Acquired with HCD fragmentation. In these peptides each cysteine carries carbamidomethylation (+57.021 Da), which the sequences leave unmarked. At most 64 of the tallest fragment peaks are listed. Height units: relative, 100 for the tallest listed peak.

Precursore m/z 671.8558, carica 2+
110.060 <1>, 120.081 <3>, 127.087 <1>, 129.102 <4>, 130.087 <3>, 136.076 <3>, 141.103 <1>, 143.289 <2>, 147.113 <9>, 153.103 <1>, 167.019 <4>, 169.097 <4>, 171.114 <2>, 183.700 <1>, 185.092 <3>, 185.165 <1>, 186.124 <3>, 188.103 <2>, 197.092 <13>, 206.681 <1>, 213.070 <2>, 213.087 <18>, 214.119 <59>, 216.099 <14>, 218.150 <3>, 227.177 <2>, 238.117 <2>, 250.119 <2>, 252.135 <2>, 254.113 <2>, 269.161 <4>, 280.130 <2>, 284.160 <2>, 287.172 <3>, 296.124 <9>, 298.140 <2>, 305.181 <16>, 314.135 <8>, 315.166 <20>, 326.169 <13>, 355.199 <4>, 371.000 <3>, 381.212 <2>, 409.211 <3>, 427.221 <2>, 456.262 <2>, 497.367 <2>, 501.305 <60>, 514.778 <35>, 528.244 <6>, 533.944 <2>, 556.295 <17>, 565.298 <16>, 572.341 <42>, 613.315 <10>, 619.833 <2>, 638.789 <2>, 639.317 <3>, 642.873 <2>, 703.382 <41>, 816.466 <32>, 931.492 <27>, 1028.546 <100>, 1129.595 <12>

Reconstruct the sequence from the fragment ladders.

The precursor's neutral mass is 1341.697 Da, given m/z 671.8558 and charge 2+.

y ions: C-terminus first, starting mass water plus a proton (19.018):
y1 147.113: +128.095 = K
y2 218.150: +71.037 = A
y3 305.181: +87.031 = S
y5 501.305: +196.124 = a gap that may be P + V (this step gives no order)
y6 572.341: +71.036 = A
y7 703.382: +131.041 = M
y8 816.466: +113.084 = L/I
y9 931.492: +115.026 = D
y10 1028.546: +97.054 = P
y11 1129.595: +101.049 = T
From the final y ion to the whole peptide (MH+): 213.11 = a gap that may be G + R, or N + V (this step gives no order)

Reading from the N-terminal end, the b series starts at a proton (1.007):
b2 214.119: +213.112 = a gap that may be G + R, or N + V (this step gives no order)
b3 315.166: +101.047 = T

Result: [213.112]TPDLMA[196.124]SAK, incomplete where a mass is shown. Any L could be I.

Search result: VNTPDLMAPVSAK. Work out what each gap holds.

VN weighs 213.111, for the gap of 213.112.
PV weighs 196.121, for the gap of 196.124.
Calculated mass 1341.696 Da; observed 1341.697 Da.

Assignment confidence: confident, 99%
Ions assigned: 147.113 is y1, 218.150 is y2, 305.181 is y3, 501.305 is y5, 572.341 is y6, 703.382 is y7, 816.466 is y8, 931.492 is y9, 1028.546 is y10, 514.778 is y10++, 1129.595 is y11, 565.298 is y11++, 214.119 is b2, 315.166 is b3, 129.102 is y1-H2O, 130.087 is y1-NH3, 556.295 is y11-H2O++, 613.315 is y12-H2O++, 197.092 is b2-NH3, 298.140 is b3-NH3, 186.124 is a2, 287.172 is a3, 141.103 is AP-CO internal, 169.097 is AP internal, 185.092 is PD-CO internal, 188.103 is NT-CO internal, 213.087 is PD internal, 216.099 is NT internal, 284.160 is PVS internal, 296.124 is TPD-H2O internal, 314.135 is TPD internal, 326.169 is PDL internal, 355.199 is APVS internal, 427.221 is TPDL internal